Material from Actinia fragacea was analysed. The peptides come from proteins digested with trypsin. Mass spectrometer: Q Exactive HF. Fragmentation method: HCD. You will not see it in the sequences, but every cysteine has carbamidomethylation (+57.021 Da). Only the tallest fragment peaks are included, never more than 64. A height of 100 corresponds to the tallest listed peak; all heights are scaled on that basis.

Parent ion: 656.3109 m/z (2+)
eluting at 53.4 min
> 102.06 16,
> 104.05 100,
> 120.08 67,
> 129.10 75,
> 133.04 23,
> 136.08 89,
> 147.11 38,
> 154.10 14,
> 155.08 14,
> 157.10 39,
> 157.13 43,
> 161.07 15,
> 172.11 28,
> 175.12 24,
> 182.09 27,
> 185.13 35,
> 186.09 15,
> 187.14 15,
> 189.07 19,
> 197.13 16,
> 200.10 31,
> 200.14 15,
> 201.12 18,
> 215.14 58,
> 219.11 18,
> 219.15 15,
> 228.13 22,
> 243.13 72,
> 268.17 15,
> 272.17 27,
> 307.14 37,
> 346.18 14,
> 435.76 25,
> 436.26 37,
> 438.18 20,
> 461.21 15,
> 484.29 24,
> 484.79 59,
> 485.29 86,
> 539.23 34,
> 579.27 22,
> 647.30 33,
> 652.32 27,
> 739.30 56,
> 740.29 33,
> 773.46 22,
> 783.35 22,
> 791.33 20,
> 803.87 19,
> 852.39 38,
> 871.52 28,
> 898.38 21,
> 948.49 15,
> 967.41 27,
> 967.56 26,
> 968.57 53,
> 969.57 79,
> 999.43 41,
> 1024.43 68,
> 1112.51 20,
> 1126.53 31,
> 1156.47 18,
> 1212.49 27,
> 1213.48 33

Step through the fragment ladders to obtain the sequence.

Neutral precursor mass: 1310.607 Da, from m/z 656.3109 at charge 2+.

Reading the y ions from the C-terminus, with water plus a proton (19.018) as the start:
y1 147.11: +128.09 = K
y2 307.14: +160.03 = C(+57.02)
y3 438.18: +131.04 = M
y4 539.23: +101.05 = T
y5 652.32: +113.09 = L/I
y6 783.35: +131.03 = M
y7 898.38: +115.03 = D
y8 999.43: +101.05 = T
y9 1112.51: +113.08 = L/I
Gap between the last y ion and the whole peptide (MH+): 199.10 = tentatively A + Q, order unknown

Sequence with mass gaps: <199.10>LTDMLTMCK. Each L may be isoleucine.

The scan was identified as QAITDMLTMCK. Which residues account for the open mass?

The gap of 199.10 is QA, calculated 199.096.
Whole peptide: calculated 1310.603 Da, measured 1310.607.

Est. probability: 0.99
Matched peaks: 147.11 -> y1, 307.14 -> y2, 438.18 -> y3, 539.23 -> y4, 652.32 -> y5, 783.35 -> y6, 898.38 -> y7, 999.43 -> y8, 1112.51 -> y9, 200.10 -> b2, 129.10 -> y1-H2O, 182.09 -> b2-H2O, 172.11 -> a2, 647.30 -> prec-H2O++, 461.21 -> internal ITDM, 104.05 -> imm. M, 133.04 -> imm. C(cam)